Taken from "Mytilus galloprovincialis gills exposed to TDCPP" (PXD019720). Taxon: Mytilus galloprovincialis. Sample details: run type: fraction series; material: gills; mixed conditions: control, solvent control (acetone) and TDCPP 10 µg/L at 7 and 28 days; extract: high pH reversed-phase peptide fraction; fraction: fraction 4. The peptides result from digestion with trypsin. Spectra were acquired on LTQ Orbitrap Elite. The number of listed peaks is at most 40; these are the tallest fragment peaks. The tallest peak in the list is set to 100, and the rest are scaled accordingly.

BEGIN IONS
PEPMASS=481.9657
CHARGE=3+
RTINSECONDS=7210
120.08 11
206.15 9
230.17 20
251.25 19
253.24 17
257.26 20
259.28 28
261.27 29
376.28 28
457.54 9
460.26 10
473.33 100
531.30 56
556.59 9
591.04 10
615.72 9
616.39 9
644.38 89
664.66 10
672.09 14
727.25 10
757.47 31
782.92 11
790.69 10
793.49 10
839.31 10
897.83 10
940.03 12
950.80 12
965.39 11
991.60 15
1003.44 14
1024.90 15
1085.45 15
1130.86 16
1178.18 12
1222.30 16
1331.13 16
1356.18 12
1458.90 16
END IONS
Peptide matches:
- (tmt)-ETALLVDPK(tmt), probability 0.99
Mods: a TMT 6/10/11-plex tag on the N-terminus and a TMT 6/10/11-plex tag on K9; Formula: C60[13C]8H116N12[15N]2O19; Error: +0.2 ppm; Backbone bonds with an ion: 6 of 8; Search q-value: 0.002; From protein: Aminopeptidase (MGAL_10B019629, A0A8B6D196); Observed mass: 1442.875 Da
Matched peaks:
y1 +K(tmt) 376.28
y2 +P 473.33
b2 +(tmt)-ET 460.26
b3 +A 531.30
b4 +L 644.38
b5 +L 757.47
a4 616.39
whole tag 230.17